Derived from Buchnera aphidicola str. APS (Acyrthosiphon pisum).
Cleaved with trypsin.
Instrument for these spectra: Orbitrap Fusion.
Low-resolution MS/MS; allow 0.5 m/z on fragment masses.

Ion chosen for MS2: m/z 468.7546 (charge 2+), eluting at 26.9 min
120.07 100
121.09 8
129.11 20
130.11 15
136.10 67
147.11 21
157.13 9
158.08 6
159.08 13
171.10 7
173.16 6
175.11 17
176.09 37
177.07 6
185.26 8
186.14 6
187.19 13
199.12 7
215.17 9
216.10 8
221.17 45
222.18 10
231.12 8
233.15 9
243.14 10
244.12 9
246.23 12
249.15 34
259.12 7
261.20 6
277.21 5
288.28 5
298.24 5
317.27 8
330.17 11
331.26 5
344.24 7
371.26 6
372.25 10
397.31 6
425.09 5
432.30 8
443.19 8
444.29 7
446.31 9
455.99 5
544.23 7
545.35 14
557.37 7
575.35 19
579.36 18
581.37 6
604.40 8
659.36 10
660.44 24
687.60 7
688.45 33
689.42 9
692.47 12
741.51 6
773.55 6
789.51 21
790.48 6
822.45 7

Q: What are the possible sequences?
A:
1. FTIEEAVK (99%)

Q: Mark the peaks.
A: 221.17 -> a2; 249.15 -> b2; 688.45 -> y6; 147.11 -> y1; 789.51 -> y7; 129.11 -> y1-H2O; 575.35 -> y5; 246.23 -> y2; 446.31 -> y4; 689.42 -> y6 isotope; 317.27 -> y3; 231.12 -> b2-H2O; 557.37 -> y5-H2O; 344.24 -> b3-H2O; 790.48 -> b7; 288.28 -> y5^2+

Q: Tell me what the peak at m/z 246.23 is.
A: The signal at m/z 246.23 corresponds to y2, namely the last 2 residues (VK), charge 1+.

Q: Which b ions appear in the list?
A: b2 and b7.